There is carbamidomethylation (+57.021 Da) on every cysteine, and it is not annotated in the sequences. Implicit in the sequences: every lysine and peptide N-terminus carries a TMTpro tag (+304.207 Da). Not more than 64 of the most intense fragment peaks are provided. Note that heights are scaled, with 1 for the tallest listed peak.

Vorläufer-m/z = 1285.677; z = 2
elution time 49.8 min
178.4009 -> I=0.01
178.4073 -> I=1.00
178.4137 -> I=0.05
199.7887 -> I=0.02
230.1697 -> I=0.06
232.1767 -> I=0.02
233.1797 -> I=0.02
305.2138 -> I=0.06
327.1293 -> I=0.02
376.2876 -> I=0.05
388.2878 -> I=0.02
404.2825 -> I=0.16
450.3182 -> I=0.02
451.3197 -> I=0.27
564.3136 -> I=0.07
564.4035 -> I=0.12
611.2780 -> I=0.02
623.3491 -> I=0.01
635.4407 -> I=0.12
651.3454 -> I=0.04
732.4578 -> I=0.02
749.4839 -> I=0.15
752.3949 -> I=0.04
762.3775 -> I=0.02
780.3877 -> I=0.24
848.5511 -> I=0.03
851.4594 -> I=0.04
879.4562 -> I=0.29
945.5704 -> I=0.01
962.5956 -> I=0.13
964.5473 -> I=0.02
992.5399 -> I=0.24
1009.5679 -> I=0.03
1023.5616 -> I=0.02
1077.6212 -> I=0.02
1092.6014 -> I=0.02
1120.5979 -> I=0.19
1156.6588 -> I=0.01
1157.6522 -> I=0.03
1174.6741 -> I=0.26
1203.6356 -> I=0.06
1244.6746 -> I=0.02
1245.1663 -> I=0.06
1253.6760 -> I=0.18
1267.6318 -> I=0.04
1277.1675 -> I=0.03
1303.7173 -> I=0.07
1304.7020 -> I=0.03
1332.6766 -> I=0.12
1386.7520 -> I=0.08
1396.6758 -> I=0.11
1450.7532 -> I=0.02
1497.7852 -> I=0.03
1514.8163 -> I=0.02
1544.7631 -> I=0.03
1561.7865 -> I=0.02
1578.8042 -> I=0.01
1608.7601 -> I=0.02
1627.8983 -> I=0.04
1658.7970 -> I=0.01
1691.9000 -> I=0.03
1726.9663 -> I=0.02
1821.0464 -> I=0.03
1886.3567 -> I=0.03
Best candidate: VCSEVLQM(ox)EPDNVNALK, 99%
Elemental formula: C97[13C]14H186N24[15N]4O36S2 | Theoretical neutral mass: 2569.3377 Da | Cleavages seen: 16 of 16 | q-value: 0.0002 | Protein: DnaJ homolog subfamily C member 3 (DNAJC3, Q13217) | Residues: 328-344 | Organism: Homo sapiens | Precursor neutral mass: 2569.339 Da | Stretches of unproven order: none
Fragment assignments: [(879.4562, "b5"), (451.3197, "y1"), (1174.6741, "y8"), (780.3877, "b4"), (992.5399, "b6"), (1120.5979, "b7"), (1253.6760, "prec-CH4SO++"), (404.2825, "b1"), (749.4839, "y4"), (962.5956, "y6"), (564.4035, "y2"), (635.4407, "y3"), (1332.6766, "b9-CH4SO"), (1396.6758, "b9"), (1386.7520, "y10-CH4SO"), (1303.7173, "y9"), (564.3136, "b2"), (305.2138, "cleaved tag"), (1203.6356, "b8-CH4SO"), (376.2876, "a1"), (651.3454, "b3"), (851.4594, "a5"), (1267.6318, "b8"), (1627.8983, "y12-CH4SO"), (752.3949, "a4"), (1544.7631, "b11-CH4SO"), (848.5511, "y5"), (1157.6522, "y8-NH3"), (1691.9000, "y12"), (1277.1675, "prec-NH3++"), (1514.8163, "y11-CH4SO"), (1450.7532, "y10"), (1726.9663, "y13-CH4SO"), (1092.6014, "a7"), (964.5473, "a6"), (1608.7601, "b11"), (611.2780, "internal-PDNVNA"), (327.1293, "internal-PDN"), (1077.6212, "y7"), (1561.7865, "y11-NH3"), (762.3775, "b4-H2O"), (732.4578, "y4-NH3"), (1658.7970, "b12-CH4SO"), (623.3491, "a3"), (1156.6588, "y8-H2O"), (945.5704, "y6-NH3"), (1578.8042, "y11")]

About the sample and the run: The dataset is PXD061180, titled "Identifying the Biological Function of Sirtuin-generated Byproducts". Biological source: Homo sapiens. The sample: strain: HCT116; material: cell lysate; extract: soluble fraction after 48-58 °C heat gradient; multiplexed treatments: water control, O-acetyl-ADP-ribose, ADP-ribose, nicotinamide, NAD, AMP (1 mM each). Peptides were generated by digestion with trypsin. The instrument was Orbitrap Fusion Lumos, and the fragmentation method was HCD.